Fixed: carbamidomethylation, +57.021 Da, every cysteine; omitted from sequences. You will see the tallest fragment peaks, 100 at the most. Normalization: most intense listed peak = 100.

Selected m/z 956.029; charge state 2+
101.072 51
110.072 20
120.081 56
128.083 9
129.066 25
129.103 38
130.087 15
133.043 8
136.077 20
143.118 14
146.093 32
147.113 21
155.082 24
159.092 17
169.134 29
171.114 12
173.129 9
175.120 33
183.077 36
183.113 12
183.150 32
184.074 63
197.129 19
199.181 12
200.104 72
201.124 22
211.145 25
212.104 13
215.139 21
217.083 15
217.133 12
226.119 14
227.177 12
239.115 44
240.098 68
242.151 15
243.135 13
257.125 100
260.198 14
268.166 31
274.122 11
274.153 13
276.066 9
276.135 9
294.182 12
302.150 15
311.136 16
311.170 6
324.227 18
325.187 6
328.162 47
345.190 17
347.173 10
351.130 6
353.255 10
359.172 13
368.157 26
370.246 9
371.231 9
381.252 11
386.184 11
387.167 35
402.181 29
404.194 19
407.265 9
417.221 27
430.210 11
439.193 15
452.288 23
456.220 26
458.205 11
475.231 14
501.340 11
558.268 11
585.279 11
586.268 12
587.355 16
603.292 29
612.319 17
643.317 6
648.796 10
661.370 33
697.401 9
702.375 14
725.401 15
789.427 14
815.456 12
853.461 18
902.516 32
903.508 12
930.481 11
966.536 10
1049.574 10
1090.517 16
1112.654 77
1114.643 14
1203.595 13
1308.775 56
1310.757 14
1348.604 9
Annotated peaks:
m/z 147.11: y1 +K
m/z 260.20: y2 +I
m/z 501.34: y4 +LQ
m/z 661.37: y5 +C
m/z 789.43: y6 +Q
m/z 902.52: y7 +L
m/z 1112.65: y9 +PI
m/z 1308.78: y11 +PV
m/z 200.10: b2 +AQ
m/z 328.16: b3 +Q
m/z 456.22: b4 +Q
m/z 603.29: b5 +F
m/z 129.10: y1-H2O
m/z 130.09: y1-NH3
m/z 370.25: y3-H2O
m/z 371.23: y3-NH3
m/z 183.08: b2-NH3
m/z 311.14: b3-NH3
m/z 439.19: b4-NH3
m/z 585.28: b5-H2O
m/z 586.27: b5-NH3
m/z 294.18: PVP internal
m/z 324.23: PIL internal
m/z 402.18: LQC internal
m/z 404.19: QQF internal
m/z 407.27: PVPI internal
m/z 452.29: PILQ internal
m/z 612.32: PILQC internal
m/z 725.40: PILQCL internal
m/z 101.07: immonium Q
m/z 120.08: immonium F
m/z 133.04: immonium C(cam)
Sequences that fit:
1) AQQQFPVPILQCLQIK [almost certain]
Modified residues: only the fixed ones
Calculated monoisotopic mass: 1910.0448 Da
Matched intensity: 40%
Backbone bonds with an ion: 11 of 15
Protein's organism: Neurospora crassa
Precursor neutral mass: 1910.043 Da

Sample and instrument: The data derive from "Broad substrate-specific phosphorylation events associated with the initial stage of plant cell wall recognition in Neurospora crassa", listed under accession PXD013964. Taxonomy: Neurospora crassa. Conditions of this sample: strain: FGSC 2489; genotype: wild type; medium: Vogel's salts, pre-grown on 2% sucrose; treatment: D-xylose; dose: 2 mM; time: 2 minute. Proteolytic enzyme: trypsin. The instrument in this experiment was Q Exactive.